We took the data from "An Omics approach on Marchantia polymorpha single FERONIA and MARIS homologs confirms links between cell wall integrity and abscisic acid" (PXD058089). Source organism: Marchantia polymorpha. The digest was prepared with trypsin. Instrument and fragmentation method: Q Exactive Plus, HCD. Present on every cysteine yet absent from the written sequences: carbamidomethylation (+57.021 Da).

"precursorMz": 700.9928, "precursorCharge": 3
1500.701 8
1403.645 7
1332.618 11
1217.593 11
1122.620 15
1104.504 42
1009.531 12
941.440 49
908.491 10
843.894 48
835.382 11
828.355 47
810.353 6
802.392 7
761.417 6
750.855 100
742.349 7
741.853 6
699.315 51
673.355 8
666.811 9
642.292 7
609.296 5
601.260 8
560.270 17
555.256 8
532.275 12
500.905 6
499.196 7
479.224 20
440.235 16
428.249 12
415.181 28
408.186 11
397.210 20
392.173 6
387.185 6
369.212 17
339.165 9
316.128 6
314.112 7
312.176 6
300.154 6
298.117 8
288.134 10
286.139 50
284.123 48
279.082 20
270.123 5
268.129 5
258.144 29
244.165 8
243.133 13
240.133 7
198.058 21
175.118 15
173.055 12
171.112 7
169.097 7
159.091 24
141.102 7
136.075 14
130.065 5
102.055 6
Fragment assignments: {"175.12": "y(1)", "312.18": "y(2)", "440.24": "y(3)", "555.26": "y(4)", "642.29": "y(5)", "699.32": "y(6)", "828.36": "y(7)", "941.44": "y(8)", "1104.50": "y(9)", "1217.59": "y(10)", "609.30": "y(10)^2", "1332.62": "y(11)", "666.81": "y(11)^2", "1403.65": "y(12)", "1500.70": "y(13)", "750.86": "y(13)^2", "843.89": "y(14)^2", "173.06": "b(2)", "286.14": "b(3)", "415.18": "b(4)", "601.26": "b(5)", "810.35": "y(7)-H2O", "741.85": "y(13)-H2O^2", "742.35": "y(13)-NH3^2", "835.38": "y(14)-NH3^2", "268.13": "b(3)-H2O", "258.14": "a(3)", "387.19": "a(4)", "141.10": "internal-PA-CO", "169.10": "internal-PA", "171.11": "internal-GL", "243.13": "internal-LE", "284.12": "internal-PAD", "288.13": "internal-EW-CO", "298.12": "internal-EW-H2O", "300.15": "internal-GLE", "316.13": "internal-EW", "397.21": "internal-PADL", "560.27": "internal-PADLY", "673.36": "internal-PADLYL", "102.06": "E immonium", "136.08": "Y immonium", "159.09": "W immonium"}
Peptide: DGLEWPADLYLEGSDQHR
Assignment confidence: 0.99
Mass error: +0.8 ppm
Matched intensity: 79%
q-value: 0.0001
Stretches of unproven order: D1-G2
Probable second peptide in the scan: M[+15.9949]MLTFSVFPSPK (2+), giving y(2) 244.17, b(2) 279.08, y(4) 428.25, y(7) 761.42, y(8) 908.49, y(9) 1009.53, y(10) 1122.62